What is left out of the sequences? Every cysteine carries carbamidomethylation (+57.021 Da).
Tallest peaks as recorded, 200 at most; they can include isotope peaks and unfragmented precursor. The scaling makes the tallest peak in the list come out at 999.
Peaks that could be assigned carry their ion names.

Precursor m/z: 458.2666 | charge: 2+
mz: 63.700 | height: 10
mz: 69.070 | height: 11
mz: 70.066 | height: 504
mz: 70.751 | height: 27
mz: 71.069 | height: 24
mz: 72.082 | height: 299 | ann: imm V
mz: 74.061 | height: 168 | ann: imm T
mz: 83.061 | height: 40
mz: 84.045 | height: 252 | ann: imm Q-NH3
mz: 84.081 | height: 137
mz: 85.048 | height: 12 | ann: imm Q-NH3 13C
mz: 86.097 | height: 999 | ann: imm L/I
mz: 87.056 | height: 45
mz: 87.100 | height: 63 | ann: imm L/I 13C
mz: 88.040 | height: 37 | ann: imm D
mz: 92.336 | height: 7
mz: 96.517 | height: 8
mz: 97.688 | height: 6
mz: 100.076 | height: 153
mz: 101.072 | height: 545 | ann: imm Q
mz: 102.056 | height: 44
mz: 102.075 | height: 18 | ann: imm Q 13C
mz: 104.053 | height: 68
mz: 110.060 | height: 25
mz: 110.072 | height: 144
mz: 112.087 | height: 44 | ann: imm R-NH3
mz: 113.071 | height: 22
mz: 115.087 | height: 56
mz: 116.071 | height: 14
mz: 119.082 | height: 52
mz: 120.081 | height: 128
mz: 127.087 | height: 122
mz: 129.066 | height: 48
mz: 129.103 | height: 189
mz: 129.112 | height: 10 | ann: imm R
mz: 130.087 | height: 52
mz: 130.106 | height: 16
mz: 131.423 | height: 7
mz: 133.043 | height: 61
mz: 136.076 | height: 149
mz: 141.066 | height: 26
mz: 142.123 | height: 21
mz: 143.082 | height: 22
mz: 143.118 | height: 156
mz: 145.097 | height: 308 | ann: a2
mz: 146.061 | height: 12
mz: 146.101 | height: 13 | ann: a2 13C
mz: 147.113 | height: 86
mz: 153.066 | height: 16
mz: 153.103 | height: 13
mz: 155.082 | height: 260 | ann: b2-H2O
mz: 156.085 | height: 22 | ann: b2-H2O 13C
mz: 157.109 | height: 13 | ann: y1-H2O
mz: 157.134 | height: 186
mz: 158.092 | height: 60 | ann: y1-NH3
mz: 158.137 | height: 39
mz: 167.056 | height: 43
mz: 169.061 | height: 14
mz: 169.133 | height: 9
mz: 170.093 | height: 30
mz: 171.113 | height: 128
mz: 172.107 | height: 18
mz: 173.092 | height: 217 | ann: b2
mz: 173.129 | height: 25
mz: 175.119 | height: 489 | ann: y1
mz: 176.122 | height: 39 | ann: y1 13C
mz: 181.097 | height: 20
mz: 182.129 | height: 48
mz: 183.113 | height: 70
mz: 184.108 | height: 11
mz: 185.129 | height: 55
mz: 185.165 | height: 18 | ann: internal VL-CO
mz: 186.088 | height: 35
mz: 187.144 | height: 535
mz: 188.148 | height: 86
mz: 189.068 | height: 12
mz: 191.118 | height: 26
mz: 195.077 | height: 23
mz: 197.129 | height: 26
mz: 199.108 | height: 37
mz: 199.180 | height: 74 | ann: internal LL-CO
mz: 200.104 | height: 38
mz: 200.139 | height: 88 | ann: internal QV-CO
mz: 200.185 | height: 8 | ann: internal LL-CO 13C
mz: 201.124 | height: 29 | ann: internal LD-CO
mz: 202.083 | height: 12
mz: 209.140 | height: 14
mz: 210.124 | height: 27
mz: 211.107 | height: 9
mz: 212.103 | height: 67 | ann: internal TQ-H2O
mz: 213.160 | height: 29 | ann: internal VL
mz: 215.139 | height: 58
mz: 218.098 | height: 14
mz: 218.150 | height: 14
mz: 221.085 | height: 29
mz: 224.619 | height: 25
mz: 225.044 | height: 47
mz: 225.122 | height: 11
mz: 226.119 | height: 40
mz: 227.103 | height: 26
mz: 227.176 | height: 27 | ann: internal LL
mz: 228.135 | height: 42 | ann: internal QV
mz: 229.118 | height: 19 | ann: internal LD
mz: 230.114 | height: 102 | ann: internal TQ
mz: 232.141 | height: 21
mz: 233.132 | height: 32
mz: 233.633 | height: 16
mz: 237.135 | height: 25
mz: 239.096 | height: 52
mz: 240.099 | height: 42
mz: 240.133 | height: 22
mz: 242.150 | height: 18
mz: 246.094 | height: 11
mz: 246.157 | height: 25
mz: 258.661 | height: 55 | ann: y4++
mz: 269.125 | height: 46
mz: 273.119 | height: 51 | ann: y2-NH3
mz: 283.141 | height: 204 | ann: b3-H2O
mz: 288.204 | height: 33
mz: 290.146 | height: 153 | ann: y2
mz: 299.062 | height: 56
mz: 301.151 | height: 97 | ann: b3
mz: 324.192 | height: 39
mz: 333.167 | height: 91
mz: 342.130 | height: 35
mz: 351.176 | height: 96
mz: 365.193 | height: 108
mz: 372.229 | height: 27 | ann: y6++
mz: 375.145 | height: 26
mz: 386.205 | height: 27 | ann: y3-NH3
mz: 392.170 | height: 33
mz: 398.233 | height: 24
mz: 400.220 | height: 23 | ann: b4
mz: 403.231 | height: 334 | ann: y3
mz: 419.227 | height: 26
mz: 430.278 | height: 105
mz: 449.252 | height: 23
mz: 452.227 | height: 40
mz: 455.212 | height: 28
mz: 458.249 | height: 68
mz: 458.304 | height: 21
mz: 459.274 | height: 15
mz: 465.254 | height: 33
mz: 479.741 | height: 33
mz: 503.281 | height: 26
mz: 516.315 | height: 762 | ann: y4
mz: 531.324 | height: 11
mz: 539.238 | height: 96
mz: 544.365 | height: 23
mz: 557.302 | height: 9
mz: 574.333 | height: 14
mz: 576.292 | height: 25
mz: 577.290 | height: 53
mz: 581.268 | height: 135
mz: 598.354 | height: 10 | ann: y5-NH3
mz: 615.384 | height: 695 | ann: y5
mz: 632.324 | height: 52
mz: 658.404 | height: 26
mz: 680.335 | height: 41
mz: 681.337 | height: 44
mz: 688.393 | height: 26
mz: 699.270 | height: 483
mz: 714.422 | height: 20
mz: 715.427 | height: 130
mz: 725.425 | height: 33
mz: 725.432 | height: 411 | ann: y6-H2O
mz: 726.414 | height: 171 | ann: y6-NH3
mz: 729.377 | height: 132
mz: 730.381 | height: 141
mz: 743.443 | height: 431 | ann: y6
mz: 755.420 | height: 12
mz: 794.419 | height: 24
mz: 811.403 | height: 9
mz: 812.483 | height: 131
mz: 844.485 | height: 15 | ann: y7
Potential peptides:
1) ATQVLLDR (confidence 0.99)
Molecular formula: C39H70N12O13 | Monoisotopic mass: 914.5185 Da | Explained intensity: 52% | Bond coverage: 7 of 7 | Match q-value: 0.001

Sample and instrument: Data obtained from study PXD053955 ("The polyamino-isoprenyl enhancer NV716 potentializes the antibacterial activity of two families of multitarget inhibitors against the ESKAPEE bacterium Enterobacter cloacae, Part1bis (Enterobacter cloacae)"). Sample organism: Enterobacter cloacae. Sample conditions: strain: ATCC 23355; material: cell lysate; extract: streptavidin enrichment of click-labelled proteins. Proteolysis: trypsin. Acquisition instrument: Q Exactive Plus. Multiply charged fragments may be listed at their singly charged m/z, since the data were charge-deconvoluted.